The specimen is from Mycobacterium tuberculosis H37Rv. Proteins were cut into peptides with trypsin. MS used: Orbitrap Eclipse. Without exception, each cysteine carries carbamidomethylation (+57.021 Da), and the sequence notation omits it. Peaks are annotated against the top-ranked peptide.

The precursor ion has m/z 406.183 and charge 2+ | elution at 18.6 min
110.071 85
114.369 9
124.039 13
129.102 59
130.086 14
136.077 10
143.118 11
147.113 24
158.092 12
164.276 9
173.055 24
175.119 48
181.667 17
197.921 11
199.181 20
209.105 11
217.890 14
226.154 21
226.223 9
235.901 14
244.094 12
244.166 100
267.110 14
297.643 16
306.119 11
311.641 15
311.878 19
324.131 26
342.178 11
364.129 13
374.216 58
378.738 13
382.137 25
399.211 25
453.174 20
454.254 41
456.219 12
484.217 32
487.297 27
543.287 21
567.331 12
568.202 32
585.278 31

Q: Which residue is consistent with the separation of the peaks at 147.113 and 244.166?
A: The residue mass of proline (P) is 97.053, which matches the gap of 97.053.

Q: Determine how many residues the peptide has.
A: 7 residues long.

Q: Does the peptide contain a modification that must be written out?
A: Negative.

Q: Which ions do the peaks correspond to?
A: 147.113 = y1; 244.166 = y2; 382.137 = b3; 453.174 = b4; 568.202 = b5; 129.102 = y1-H2O; 130.086 = y1-NH3; 226.154 = y2-H2O; 364.129 = b3-H2O; 324.131 = HAD internal; 110.071 = immonium H

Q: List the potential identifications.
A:
  DEHADPK: 0.90

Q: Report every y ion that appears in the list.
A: y1 and y2.

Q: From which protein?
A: PspA protein (pspA, P9WHP5), residues 21 to 27.

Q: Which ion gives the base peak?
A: The ion y2 accounts for m/z 244.166: the last 2 residues (PK), charge 1+.

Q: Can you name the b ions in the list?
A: b3, b4 and b5.